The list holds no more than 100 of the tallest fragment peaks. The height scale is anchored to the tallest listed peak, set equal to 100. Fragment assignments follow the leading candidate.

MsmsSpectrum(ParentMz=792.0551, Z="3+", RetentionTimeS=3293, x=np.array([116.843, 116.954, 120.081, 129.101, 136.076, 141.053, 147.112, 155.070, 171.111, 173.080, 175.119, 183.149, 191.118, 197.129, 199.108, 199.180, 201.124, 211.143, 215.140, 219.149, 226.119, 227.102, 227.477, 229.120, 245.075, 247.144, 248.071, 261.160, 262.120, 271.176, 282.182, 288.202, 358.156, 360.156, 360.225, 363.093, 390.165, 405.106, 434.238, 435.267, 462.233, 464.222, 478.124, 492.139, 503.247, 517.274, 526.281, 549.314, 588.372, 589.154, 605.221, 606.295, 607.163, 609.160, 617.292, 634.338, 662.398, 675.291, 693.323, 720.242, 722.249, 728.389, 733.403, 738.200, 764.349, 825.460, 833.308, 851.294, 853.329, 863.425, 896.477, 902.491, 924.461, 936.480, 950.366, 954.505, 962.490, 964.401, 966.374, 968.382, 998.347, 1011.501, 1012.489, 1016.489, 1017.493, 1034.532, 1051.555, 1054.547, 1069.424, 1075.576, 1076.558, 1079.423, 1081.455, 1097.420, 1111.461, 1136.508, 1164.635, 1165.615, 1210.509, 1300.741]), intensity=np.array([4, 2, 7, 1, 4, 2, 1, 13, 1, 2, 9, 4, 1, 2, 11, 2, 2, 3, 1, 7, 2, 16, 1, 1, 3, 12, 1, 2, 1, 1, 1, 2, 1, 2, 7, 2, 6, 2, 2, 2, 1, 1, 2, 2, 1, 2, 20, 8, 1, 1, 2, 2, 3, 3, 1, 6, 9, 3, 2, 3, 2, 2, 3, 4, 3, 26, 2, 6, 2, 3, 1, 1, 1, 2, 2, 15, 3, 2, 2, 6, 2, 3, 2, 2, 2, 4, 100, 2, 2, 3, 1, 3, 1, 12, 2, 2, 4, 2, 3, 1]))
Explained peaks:
ion	m/z
imm. F	120.081
imm. Y	136.076
y1+	175.119
int(IP-CO)	183.149
int(PE-CO)	199.108
int(IP)	211.143
a2+	219.149
int(PE)	227.102
int(DE)	245.075
b2+	247.144
int(SC(+57.02))	248.071
int(FI)	261.160
int(NF)	262.120
y2-NH3+	271.176
y2+	288.202
int(IMD)	360.156
b3+	360.225
int(DSC(+57.02))	363.093
int(PEY)	390.165
int(C(+57.02)DE)	405.106
y3+	435.267
int(DSC(+57.02)D)	478.124
int(SC(+57.02)DE)	492.139
int(IPEY)	503.247
y8-H2O++	517.274
y8++	526.281
y4+	549.314
b5+	606.295
int(PEYLN)	617.292
y5+	662.398
b6+	693.323
y6+	825.460
y7-H2O+	936.480
b8-H2O+	950.366
y7+	954.505
b8+	968.382
y8-NH3+	1034.532
y8+	1051.555
a9+	1069.424
b9-H2O+	1079.423
b9+	1097.420
y9+	1164.635
b10+	1210.509
Leading candidate: VFIMDSC(+57.02)DELIPEYLNFIR - confident
Matched intensity: 72% | Order not shown by the fragments: V1-F2, M4-D5, C7-D8
Likely co-fragmented peptide: VPTAHLEDVLPLAEDITTILSK (3+, m/z 792.44): y1+ 147.112, b2+ 197.129, b8+ 863.425, b9+ 962.490, b10+ 1075.576, y12+ 1300.741

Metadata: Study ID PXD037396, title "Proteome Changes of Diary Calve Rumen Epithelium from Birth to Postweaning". The sample derives from Bos taurus. The digestion used trypsin. For these measurements the instrument was Q Exactive HF and fragmentation was done by HCD.